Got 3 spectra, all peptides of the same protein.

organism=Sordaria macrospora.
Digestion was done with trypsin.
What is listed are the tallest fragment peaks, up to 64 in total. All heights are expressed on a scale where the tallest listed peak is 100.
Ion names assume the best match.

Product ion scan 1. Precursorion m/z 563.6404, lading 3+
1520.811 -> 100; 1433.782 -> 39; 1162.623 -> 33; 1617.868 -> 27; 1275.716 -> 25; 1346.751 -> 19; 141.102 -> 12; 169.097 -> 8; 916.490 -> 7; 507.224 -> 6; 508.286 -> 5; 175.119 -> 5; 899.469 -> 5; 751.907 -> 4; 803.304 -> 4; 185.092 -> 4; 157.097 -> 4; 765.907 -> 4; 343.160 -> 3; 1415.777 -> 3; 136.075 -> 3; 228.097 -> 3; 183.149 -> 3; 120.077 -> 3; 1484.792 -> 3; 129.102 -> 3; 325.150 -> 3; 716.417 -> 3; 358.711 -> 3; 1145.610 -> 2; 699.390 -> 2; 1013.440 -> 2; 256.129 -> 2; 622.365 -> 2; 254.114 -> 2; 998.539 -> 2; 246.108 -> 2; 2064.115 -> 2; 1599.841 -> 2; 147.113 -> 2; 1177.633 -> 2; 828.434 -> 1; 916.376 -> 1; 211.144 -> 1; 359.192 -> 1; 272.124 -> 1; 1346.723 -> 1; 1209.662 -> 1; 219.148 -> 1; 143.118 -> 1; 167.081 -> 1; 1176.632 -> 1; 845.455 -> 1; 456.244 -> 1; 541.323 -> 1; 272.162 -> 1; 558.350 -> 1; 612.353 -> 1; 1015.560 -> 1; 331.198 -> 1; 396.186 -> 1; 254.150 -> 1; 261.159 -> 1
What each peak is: 175.119: y1, 558.350: y5, 716.417: y7, 358.711: y7++, 845.455: y8, 916.490: y9, 1015.560: y10, 508.286: y10++, 1162.623: y11, 1275.716: y12, 1346.751: y13, 1433.782: y14, 1520.811: y15, 1617.868: y16, 169.097: b2, 256.129: b3, 343.160: b4, 541.323: y5-NH3, 612.353: y6-NH3, 699.390: y7-NH3, 828.434: y8-NH3, 899.469: y9-NH3, 998.539: y10-NH3, 1145.610: y11-NH3, 1415.777: y14-H2O, 751.907: y15-H2O++, 1599.841: y16-H2O, 325.150: b4-H2O, 396.186: b5-H2O, 141.102: a2, 157.097: internal PS-CO, 167.081: internal PS-H2O, 185.092: internal PS, 228.097: internal SSA-H2O, 246.108: internal SSA, 254.114: internal PSS-H2O, 254.150: internal SAI-H2O, 261.159: internal IF, 272.124: internal PSS, 272.162: internal SAI, 359.192: internal SSAI, 456.244: internal PSSAI
Likeliest peptide: APSSAIFVAESAGAVRR - firm

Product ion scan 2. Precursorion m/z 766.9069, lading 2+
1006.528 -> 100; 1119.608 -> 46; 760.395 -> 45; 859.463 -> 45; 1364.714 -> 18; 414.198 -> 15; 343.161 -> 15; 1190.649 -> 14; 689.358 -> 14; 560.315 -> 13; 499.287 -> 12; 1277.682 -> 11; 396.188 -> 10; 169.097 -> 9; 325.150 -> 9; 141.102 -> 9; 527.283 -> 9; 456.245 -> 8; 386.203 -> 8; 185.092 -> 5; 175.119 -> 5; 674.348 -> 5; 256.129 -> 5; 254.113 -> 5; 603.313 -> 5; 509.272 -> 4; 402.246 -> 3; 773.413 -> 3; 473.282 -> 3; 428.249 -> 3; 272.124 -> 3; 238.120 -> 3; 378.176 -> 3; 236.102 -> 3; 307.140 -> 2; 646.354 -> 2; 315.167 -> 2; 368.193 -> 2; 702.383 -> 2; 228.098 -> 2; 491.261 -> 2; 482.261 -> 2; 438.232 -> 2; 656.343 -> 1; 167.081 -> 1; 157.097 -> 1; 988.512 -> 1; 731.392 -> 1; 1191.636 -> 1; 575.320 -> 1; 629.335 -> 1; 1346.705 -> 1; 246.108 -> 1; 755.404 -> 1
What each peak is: 175.119: y1, 402.246: y4, 473.282: y5, 560.315: y6, 689.358: y7, 760.395: y8, 859.463: y9, 1006.528: y10, 1119.608: y11, 1190.649: y12, 1277.682: y13, 1364.714: y14, 731.392: y15++, 169.097: b2, 256.129: b3, 343.161: b4, 414.198: b5, 527.283: b6, 674.348: b7, 773.413: b8, 988.512: y10-H2O, 1346.705: y14-H2O, 238.120: b3-H2O, 325.150: b4-H2O, 396.188: b5-H2O, 509.272: b6-H2O, 656.343: b7-H2O, 755.404: b8-H2O, 141.102: a2, 315.167: a4, 386.203: a5, 499.287: a6, 646.354: a7, 157.097: internal PS-CO, 167.081: internal PS-H2O, 185.092: internal PS, 228.098: internal SSA-H2O, 246.108: internal SSA, 254.113: internal PSS-H2O, 272.124: internal PSS, 456.245: internal PSSAI, 603.313: internal PSSAIF
Likeliest peptide: APSSAIFVAESAGAVR - firm

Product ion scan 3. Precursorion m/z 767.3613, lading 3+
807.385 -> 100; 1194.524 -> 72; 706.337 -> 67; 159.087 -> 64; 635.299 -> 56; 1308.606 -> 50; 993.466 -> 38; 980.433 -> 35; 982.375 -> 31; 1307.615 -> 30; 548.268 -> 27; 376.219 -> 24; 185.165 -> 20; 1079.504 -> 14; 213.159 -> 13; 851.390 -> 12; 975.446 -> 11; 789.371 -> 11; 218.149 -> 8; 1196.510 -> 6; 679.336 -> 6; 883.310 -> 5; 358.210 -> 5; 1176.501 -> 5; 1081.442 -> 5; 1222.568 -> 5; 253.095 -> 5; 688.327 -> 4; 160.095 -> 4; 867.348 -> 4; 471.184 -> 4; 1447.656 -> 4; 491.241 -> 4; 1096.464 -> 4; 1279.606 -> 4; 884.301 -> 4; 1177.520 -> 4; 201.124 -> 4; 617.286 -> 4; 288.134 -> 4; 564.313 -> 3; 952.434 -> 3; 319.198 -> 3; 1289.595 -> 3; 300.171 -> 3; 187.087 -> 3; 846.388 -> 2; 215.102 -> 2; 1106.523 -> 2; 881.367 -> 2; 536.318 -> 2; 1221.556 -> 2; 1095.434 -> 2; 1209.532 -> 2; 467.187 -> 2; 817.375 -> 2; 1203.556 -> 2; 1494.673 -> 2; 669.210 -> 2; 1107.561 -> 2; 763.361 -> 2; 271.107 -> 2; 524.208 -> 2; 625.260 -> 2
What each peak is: 218.149: y2, 319.198: y3, 376.219: y4, 491.241: y5, 548.268: y6, 635.299: y7, 706.337: y8, 807.385: y9, 993.466: y10, 213.159: b2, 564.313: b5, 679.336: b6, 851.390: b8, 980.433: b9, 1079.504: b10, 1194.524: b11, 1307.615: b12, 201.124: y2-NH3, 358.210: y4-H2O, 617.286: y7-H2O, 688.327: y8-H2O, 789.371: y9-H2O, 975.446: y10-H2O, 1203.556: y12-H2O, 1289.595: b12-H2O, 185.165: a2, 536.318: a5, 952.434: a9, 215.102: internal VD, 253.095: internal DH, 288.134: internal WT, 300.171: internal LW, 467.187: internal VDHD
Likeliest peptide: LVVDHDGDEVDLWTASGDGTAK - firm

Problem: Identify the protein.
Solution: Uncharacterized protein (SMACR_00001, A0A8S8ZK00).

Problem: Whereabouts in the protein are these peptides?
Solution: APSSAIFVAESAGAVR (49-64), APSSAIFVAESAGAVRR (49-65), LVVDHDGDEVDLWTASGDGTAK (239-260).

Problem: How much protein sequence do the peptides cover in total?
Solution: Covered: 39 of 396 residues = 10%.